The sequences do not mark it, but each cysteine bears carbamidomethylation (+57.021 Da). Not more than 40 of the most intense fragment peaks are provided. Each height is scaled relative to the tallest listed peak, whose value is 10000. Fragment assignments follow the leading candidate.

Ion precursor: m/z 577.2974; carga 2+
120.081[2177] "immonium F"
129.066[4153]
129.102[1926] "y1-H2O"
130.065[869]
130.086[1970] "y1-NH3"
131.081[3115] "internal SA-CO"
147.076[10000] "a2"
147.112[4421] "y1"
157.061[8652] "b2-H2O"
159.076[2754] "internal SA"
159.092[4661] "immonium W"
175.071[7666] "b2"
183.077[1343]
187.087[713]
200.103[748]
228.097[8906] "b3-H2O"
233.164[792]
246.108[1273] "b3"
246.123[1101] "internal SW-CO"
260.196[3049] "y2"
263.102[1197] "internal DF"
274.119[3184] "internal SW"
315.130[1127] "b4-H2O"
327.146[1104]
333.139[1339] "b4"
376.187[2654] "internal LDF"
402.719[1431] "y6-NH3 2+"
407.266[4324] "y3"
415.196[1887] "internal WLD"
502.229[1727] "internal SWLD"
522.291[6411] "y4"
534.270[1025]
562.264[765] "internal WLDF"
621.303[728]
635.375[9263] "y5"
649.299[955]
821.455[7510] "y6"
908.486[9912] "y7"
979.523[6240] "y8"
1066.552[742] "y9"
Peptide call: SSASWLDFLK
Confidence: confident, 99%
Next best: none
PTMs: none | Formula: C54H80N12O16 | Calculated monoisotopic mass: 1152.5815 Da | Error: -1.1 ppm | Share of listed intensity explained: 91% | Bonds covered: 9 of 9 | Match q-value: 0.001

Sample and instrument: Digest: trypsin. Peptides were fragmented with HCD and the spectra were recorded on Q Exactive HF.